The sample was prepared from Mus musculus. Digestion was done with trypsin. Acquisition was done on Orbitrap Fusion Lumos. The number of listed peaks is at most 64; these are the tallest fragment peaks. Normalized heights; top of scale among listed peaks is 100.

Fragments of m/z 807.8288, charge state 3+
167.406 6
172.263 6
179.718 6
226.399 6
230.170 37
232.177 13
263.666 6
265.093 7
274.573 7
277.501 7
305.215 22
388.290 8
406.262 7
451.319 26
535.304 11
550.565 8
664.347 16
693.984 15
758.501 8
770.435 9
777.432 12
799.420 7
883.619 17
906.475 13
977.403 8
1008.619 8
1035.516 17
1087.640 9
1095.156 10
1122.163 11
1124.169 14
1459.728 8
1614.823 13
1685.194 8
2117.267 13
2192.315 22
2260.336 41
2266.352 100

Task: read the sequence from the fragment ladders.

The neutral mass of the precursor (m/z 807.8288, 3+) is 2420.465 Da.

b ions: N-terminus first, starting mass one proton (1.007):
b1 406.262: +405.255 = T with the terminal +304.21
b2 535.304: +129.042 = E
b3 664.347: +129.043 = E
b4 777.432: +113.085 = L/I
b5 906.475: +129.043 = E
b6 1035.516: +129.041 = E
Gap between the last b ion and the whole peptide (MH+, less water): 1367.95 = a stretch that the mass alone does not identify

Reading, N- to C-terminus: [TMTpro]-TEELEE<1367.95> (unresolved stretches are given as masses). Each L may be isoleucine.

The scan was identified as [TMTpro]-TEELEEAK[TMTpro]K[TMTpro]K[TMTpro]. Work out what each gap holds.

Gap 1367.95 -> AK[TMTpro]K[TMTpro]K[TMTpro] (1367.943)
Calculated mass 2420.463 Da; observed 2420.465 Da.

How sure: high
Peak annotations: tag ion 305.215, b1 406.262, y1 451.319, b2 535.304, b3 664.347, y4++ 693.984, y5++ 758.501, b4 777.432, y2 883.619, b5 906.475, y9++ 1008.619, b6 1035.516